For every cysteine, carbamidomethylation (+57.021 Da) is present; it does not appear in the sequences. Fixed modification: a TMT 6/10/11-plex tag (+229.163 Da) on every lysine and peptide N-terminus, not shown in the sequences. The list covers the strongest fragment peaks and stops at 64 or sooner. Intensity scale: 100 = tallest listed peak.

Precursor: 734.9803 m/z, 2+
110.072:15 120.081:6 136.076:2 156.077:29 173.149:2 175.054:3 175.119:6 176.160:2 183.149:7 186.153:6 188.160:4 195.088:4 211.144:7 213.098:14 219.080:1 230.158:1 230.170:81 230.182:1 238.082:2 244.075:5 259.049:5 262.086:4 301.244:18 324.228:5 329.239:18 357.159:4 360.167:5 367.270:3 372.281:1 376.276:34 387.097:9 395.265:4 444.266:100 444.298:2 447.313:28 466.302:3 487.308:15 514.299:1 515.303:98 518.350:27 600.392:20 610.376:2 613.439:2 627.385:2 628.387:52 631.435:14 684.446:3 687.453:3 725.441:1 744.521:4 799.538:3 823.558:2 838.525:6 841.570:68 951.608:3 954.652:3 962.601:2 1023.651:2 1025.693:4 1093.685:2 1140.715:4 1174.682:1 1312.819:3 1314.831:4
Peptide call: VDAIPLLAAK
Posterior probability: 0.99
Runners-up: none in contention
Modified residues: only the fixed ones
Formula: C63[13C]8H123N13[15N]2O17
Calculated mass: 1467.9430 Da
Matched intensity: 79%
Backbone bonds with an ion: 9 of 9
Source protein: Nebulin (Neb, A0A571BF58)
Protein's organism: Mus musculus
Neutral mass: 1467.946 Da
Order not fixed by the main ion series: none
Peak assignments:
110.072 15 none
120.081 6 none
136.076 2 none
156.077 29 none
173.149 2 none
175.054 3 none
175.119 6 none
176.160 2 none
183.149 7 internal IP-CO
186.153 6 none
188.160 4 none
195.088 4 none
211.144 7 internal IP
213.098 14 none
219.080 1 none
230.158 1 none
230.170 81 whole tag
230.182 1 none
238.082 2 none
244.075 5 none
259.049 5 none
262.086 4 none
301.244 18 a1
324.228 5 internal IPL
329.239 18 b1
357.159 4 none
360.167 5 none
367.270 3 none
372.281 1 none
376.276 34 y1
387.097 9 none
395.265 4 internal AIPL
444.266 100 b2
444.298 2 none
447.313 28 y2
466.302 3 internal PLLAA
487.308 15 a3
514.299 1 none
515.303 98 b3
518.350 27 y3
600.392 20 a4
610.376 2 b4-H2O
613.439 2 none
627.385 2 none
628.387 52 b4
631.435 14 y4
684.446 3 none
687.453 3 none
725.441 1 b5
744.521 4 y5
799.538 3 none
823.558 2 none
838.525 6 b6
841.570 68 y6
951.608 3 b7
954.652 3 y7
962.601 2 none
1023.651 2 none
1025.693 4 y8
1093.685 2 b9
1140.715 4 y9
1174.682 1 none
1312.819 3 none
1314.831 4 none

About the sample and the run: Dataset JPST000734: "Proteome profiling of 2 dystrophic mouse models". The sample was taken from Mus musculus. The protein sample was treated with trypsin for digestion. Mass spectrometer Q Exactive, fragmentation HCD.